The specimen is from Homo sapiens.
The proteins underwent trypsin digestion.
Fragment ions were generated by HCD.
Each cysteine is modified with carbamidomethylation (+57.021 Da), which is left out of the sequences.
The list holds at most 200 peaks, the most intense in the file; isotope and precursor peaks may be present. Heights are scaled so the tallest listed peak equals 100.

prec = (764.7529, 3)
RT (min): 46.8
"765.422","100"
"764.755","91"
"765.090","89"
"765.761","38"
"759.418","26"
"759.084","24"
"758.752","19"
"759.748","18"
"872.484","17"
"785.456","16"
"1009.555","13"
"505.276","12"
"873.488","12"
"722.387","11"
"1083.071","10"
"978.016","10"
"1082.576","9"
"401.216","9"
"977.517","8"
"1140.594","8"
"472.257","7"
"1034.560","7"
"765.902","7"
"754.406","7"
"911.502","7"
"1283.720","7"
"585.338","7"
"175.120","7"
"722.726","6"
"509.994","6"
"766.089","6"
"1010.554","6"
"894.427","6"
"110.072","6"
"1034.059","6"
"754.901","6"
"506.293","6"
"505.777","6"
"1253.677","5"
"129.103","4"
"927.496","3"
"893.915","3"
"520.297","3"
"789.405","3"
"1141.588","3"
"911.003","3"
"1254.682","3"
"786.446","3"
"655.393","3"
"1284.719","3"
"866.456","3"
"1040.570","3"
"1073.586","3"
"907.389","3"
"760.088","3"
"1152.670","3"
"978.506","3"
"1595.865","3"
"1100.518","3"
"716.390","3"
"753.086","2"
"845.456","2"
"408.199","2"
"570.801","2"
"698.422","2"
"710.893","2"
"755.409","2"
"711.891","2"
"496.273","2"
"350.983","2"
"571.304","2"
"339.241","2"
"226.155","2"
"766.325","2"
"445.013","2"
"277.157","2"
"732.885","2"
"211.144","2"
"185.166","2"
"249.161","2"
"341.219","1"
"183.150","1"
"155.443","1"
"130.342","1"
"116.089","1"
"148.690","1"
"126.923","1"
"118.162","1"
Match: KPLTSK[+42.0106]ENVLMHSSILAPER [75%]; else [+42.0106]-KPLTSKENVLMHSSILAPER [20%]
Species: Homo sapiens
Precursor neutral mass: 2291.237 Da
Annotated peaks, taking the likeliest candidate: 110.072 is immonium H, 175.120 is y1, 183.150 is internal PL-28, 211.144 is internal PL, 226.155 is b2, 339.241 is b3, 401.216 is y3, 472.257 is y4, 496.273 is y9-18^2+, 505.276 is y9^2+, 505.777 is y9^2+ iso1, 520.297 is b9^2+, 570.801 is y10^2+, 571.304 is y10^2+ iso1, 585.338 is y5, 698.422 is y6, 710.893 is b12^2+, 754.406 is b13^2+, 754.901 is b13^2+ iso1, 755.409 is b13^2+ iso2, 758.752 is precursor-18^3+, 759.084 is precursor-18^3+ iso1, 759.418 is precursor-18^3+ iso2, 759.748 is precursor-18^3+ iso3, 764.755 is precursor^3+, 765.090 is precursor^3+ iso1, 765.422 is precursor^3+ iso2, 765.761 is precursor^3+ iso3, 785.456 is y7, 789.405 is b14-17^2+, 845.456 is b15-18^2+, 872.484 is y8, 873.488 is y8 iso1, 911.003 is b16^2+, 977.517 is y17^2+, 978.016 is y17^2+ iso1, 1009.555 is y9, 1010.554 is y9 iso1, 1034.059 is y18^2+, 1034.560 is y18^2+ iso1, 1073.586 is y19-18^2+, 1082.576 is y19^2+, 1083.071 is y19^2+ iso1, 1140.594 is y10, 1141.588 is y10 iso1, 1152.670 is b10, 1253.677 is y11, 1254.682 is y11 iso1, 1283.720 is b11, 1284.719 is b11 iso1